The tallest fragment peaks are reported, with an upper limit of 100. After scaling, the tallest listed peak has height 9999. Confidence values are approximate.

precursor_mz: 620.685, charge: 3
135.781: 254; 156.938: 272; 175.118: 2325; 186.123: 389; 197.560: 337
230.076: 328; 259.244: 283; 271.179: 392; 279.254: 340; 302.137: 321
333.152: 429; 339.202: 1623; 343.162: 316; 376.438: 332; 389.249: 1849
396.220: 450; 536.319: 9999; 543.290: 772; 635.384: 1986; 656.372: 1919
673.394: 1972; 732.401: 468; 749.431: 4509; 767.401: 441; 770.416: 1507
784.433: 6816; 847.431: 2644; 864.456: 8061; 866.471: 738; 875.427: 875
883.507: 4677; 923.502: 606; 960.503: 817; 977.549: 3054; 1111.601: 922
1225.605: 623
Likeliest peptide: LPLQGFQVLDNVFTLR
P(correct): 98%
PTMs: none | Monoisotopic mass: 1859.0305 Da | Backbone bonds with an ion: 9 of 15 | Protein: Rieske domain-containing protein (SMACR_09295, A0A8S9A1D5) | Neutral mass: 1859.033 Da
Peak identities:
536.319,y4
864.456,y7
784.433,b7
883.507,b8
749.431,y6
977.549,y8
847.431,y7-NH3
175.118,y1
635.384,y5
656.372,b6
389.249,y3
339.202,internal PLQ
1111.601,b10
960.503,y8-NH3
543.290,internal PLQGF
866.471,b8-NH3
732.401,y6-NH3
396.220,internal PLQG
767.401,b7-NH3
333.152,internal QGF
271.179,y2-NH3
186.123,y3-H2O++
230.076,internal DN
343.162,internal LDN

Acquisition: Sample origin: Sordaria macrospora. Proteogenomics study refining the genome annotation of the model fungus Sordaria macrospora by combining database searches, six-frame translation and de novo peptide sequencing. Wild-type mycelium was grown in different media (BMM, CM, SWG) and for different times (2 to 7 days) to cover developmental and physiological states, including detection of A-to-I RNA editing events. Recorded for this sample: strain: R19027 (wild type); genotype: wild type; genome: PRJNA391581; material: mycelium; time: 7 days; medium: BMM liquid medium; method: trypsin digestion, pH 8. Enzymatic digestion was performed using trypsin.